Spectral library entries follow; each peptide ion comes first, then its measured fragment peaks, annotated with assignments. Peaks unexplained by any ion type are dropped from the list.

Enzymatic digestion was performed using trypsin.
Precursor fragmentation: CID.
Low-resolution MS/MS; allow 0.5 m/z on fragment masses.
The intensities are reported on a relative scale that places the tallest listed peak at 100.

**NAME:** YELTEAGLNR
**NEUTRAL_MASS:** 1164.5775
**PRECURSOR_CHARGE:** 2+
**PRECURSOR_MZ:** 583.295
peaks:
(265.11 : 23.0) [a2]
(293.09 : 42.5) [b2]
(402.34 : 4.4) [y3]
(406.18 : 13.2) [b3]
(437.31 : 12.3) [y8^2]
(459.32 : 37.3) [y4]
(460.35 : 4.5) [y4 M+1]
(489.32 : 5.7) [b4-H2O]
(507.31 : 10.6) [b4]
(530.40 : 45.4) [y5]
(531.42 : 5.8) [y5 M+1]
(574.54 : 60.2) [prec-H2O^2]
(618.33 : 13.0) [b5-H2O]
(636.41 : 11.6) [b5]
(659.45 : 36.1) [y6]
(660.41 : 5.6) [y6 M+1]
(689.38 : 9.1) [b6-H2O]
(707.44 : 11.6) [b6]
(760.51 : 58.0) [y7]
(761.52 : 15.4) [y7 M+1]
(873.61 : 100.0) [y8]
(874.57 : 23.6) [y8 M+1]
(877.56 : 4.0) [b8]
Confidence: confident

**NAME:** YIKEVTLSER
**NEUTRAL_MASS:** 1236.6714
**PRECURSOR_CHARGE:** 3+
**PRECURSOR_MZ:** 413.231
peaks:
(196.17 : 4.0) [y3^2]
(249.14 : 24.1) [a2]
(252.69 : 17.9) [y4^2]
(277.13 : 13.2) [b2]
(294.39 : 10.3) [y5-H2O^2]
(303.24 : 30.5) [y5^2]
(317.27 : 5.8) [b5^2]
(367.79 : 43.9) [b6^2]
(391.26 : 100.0) [y3]
(392.43 : 15.0) [y3 M+1]
(424.42 : 8.6) [b7^2]
(472.49 : 23.4) [y8-H2O^2]
(481.42 : 76.2) [y8^2]
(486.37 : 3.8) [y4-H2O]
(504.37 : 56.3) [y4]
(505.37 : 8.0) [y4 M+1]
(529.05 : 5.8) [y9-H2O^2]
(537.94 : 8.3) [y9^2]
(605.49 : 11.3) [y5]
(633.45 : 14.2) [b5]
(734.49 : 27.1) [b6]
(735.58 : 6.1) [b6 M+1]
Confidence: confident

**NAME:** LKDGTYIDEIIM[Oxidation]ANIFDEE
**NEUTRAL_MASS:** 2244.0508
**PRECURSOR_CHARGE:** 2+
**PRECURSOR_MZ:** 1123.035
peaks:
(539.22 : 27.1) [y4]
(766.40 : 16.2) [y6]
(791.47 : 28.2) [b7]
(837.42 : 24.6) [y7]
(906.50 : 26.3) [b8]
(985.29 : 54.2) [b17^2]
(1035.67 : 27.7) [b9]
(1036.61 : 17.8) [b9 M+1]
(1049.80 : 28.4) [b18^2]
(1097.45 : 52.8) [y9]
(1098.51 : 13.7) [y9 M+1]
(1148.63 : 61.5) [b10]
(1149.70 : 27.4) [b10 M+1]
(1210.70 : 15.9) [y10]
(1261.67 : 100.0) [b11]
(1262.69 : 45.9) [b11 M+1]
(1339.56 : 12.3) [y11]
(1408.64 : 36.7) [b12]
(1409.61 : 14.4) [b12 M+1]
(1479.76 : 42.4) [b13]
(1480.89 : 27.3) [b13 M+1]
(1706.92 : 56.9) [b15]
(1707.89 : 48.1) [b15 M+1]
Confidence: confident